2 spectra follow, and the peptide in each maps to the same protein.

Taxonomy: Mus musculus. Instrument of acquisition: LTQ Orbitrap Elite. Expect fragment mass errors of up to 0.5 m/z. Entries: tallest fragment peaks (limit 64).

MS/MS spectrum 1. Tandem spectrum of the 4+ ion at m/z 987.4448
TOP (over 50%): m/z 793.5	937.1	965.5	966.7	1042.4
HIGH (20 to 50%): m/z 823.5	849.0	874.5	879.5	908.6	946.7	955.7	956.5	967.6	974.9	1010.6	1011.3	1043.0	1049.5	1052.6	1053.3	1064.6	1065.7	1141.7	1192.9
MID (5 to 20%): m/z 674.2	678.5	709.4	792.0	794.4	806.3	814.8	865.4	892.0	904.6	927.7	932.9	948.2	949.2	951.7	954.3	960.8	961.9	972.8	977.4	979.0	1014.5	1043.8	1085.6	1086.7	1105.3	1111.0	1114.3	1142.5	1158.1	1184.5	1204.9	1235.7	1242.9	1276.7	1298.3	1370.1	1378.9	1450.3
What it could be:
1) GFNC[Carbamidomethyl]ESKPEPEETC[Carbamidomethyl]FDKYTGNTYKVGDTYERPK - 0.99
Assigned peaks:
* 793.5 = y_6
* 908.6 = y_7
* 965.5 = y_8
* 1064.6 = y_9
* 946.7 = y_16++
* 1010.6 = y_17++
* 1141.7 = y_19++
* 1042.4 = y_26+++
* 823.5 = b_7
* 1049.5 = b_9
* 1052.6 = b_27+++
* 794.4 = y_6 isotope
* 1065.7 = y_9 isotope

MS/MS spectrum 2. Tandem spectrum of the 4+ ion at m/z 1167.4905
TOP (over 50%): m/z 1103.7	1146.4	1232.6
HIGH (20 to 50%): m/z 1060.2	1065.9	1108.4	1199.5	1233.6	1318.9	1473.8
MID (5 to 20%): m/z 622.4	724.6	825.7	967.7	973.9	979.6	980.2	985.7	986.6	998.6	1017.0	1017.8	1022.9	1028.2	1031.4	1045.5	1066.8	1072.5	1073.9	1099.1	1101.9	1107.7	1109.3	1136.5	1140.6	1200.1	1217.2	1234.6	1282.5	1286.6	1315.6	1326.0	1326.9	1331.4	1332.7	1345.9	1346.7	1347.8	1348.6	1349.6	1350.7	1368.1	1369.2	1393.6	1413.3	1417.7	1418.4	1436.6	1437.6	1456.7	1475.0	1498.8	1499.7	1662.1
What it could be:
1) [Ammonia-loss]-C[Carbamidomethyl]DPHEATC[Carbamidomethyl]YDDGKTYHVGEQWQKEYLGAIC[Carbamidomethyl]SC[Carbamidomethyl]TC[Carbamidomethyl]FGGQR - 0.99
Assigned peaks:
* 724.6 = y_6
* 825.7 = y_7
* 985.7 = y_8
* 1072.5 = y_9
* 1345.9 = y_11
* 1473.8 = y_13
* 1436.6 = y_24++
* 1326.0 = y_33+++
* 1349.6 = y_34+++
* 622.4 = b_5
* 1347.8 = b_11
* 1017.0 = b_17++
* 1331.4 = b_22++
* 1028.2 = b_25+++
* 1065.9 = b_26+++
* 1662.1 = b_28++
* 1108.4 = b_28+++
* 1315.6 = b_33+++
* 1498.8 = b_38+++
* 1456.7 = y_13-NH3
* 967.7 = b_16++ or y_8-H2O
* 1232.6 = y_10 or b_10
* 986.6 = y_8 isotope
* 1348.6 = b_11 isotope
* 1475.0 = y_13 isotope

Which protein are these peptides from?
Fibronectin (Fn1, P11276).